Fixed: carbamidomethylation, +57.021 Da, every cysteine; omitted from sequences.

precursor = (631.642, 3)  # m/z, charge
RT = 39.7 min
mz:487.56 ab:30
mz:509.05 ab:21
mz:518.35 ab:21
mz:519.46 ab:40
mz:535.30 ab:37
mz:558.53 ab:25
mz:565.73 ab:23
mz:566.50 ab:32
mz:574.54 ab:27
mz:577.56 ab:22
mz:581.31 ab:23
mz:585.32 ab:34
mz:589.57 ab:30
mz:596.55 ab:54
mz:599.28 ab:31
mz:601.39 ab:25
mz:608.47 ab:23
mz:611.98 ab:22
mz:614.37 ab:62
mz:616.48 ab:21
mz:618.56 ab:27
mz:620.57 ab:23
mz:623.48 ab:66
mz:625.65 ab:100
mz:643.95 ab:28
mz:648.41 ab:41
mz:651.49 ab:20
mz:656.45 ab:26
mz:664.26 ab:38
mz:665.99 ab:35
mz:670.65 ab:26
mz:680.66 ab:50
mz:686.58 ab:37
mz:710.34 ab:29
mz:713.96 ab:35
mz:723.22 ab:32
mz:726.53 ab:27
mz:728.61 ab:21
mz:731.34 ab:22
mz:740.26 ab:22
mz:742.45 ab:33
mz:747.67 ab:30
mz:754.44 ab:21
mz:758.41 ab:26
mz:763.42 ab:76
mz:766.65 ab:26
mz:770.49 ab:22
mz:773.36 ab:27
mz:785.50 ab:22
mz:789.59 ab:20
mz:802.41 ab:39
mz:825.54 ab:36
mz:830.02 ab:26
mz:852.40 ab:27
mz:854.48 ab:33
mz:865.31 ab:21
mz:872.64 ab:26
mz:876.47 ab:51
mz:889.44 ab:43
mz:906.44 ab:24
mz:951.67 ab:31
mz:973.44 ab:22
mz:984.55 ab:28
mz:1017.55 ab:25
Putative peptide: SQDRPMSSKLDLSESGR
Certainty: 0.99
Chemical formula: C75H129N25O30S
Theoretical neutral mass: 1891.9058 Da
Explained intensity: 23%
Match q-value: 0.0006
From protein: Zinc finger protein 638 isoform X2 (ZNF638, A0ABM5GKU6)
Residues: 1524-1540
Residues the ladder does not order: S1-S7, S13-R17
Assignments: 535.30 -> y5, 623.48 -> b11^2, 625.65 -> precursor-18^3, 648.41 -> y6, 763.42 -> y7, 802.41 -> b7, 876.47 -> y8, 889.44 -> b8, 1017.55 -> b9

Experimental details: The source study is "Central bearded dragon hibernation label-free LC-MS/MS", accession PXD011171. The biological material was derived from Pogona vitticeps. Cleavage enzyme: trypsin. Measurements were performed with Orbitrap Fusion Lumos as the instrument. Expect fragment mass errors of up to 0.5 m/z.